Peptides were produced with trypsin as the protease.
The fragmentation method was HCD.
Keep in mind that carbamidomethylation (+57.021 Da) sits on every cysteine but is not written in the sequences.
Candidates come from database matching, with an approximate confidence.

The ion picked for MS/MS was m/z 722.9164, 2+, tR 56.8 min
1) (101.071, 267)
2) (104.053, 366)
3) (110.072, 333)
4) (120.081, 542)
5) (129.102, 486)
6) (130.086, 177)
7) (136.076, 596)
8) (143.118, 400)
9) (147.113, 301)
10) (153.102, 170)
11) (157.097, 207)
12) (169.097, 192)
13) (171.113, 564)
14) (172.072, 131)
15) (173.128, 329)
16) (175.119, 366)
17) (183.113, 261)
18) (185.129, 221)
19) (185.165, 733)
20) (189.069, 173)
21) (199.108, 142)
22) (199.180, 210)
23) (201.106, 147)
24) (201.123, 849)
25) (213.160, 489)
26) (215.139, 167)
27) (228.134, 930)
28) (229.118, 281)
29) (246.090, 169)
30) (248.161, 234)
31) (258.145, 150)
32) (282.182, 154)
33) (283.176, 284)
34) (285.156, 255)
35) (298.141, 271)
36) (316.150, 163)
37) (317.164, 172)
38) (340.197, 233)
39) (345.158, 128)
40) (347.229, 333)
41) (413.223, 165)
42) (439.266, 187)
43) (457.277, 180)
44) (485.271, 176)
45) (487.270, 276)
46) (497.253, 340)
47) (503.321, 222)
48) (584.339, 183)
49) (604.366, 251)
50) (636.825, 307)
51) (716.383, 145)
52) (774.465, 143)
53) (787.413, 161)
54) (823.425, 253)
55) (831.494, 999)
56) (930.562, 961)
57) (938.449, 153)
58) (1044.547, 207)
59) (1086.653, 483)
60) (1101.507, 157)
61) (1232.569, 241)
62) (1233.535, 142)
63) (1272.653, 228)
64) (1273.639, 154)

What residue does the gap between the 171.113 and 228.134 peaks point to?
For a gap of 57.021, the match is glycine (G), with residue mass 57.021.

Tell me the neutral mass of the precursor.
Neutral mass: 1443.818 Da; formula: (m/z − 1.00728) × 2.

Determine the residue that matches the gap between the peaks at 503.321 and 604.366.
The distance between the peaks is 101.045, which fits the residue mass of threonine (T), 101.048.

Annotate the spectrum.
immonium M = 104.053, y1-H2O = 129.102, y1-NH3 = 130.086, a2 = 143.118, y1 = 147.113, b2-H2O = 153.102, b2 = 171.113, b3 = 228.134, int GMG = 246.090, y2 = 248.161, int TGV = 258.145, int GMGV = 345.158, y3 = 347.229, b6-H2O = 497.253, y5 = 503.321, y6 = 604.366, y9 = 831.494, y10 = 930.562, y12 = 1086.653

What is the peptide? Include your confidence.
1. GLGMGVVGGITGVVTK (0.99)

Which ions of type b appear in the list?
b2 and b3.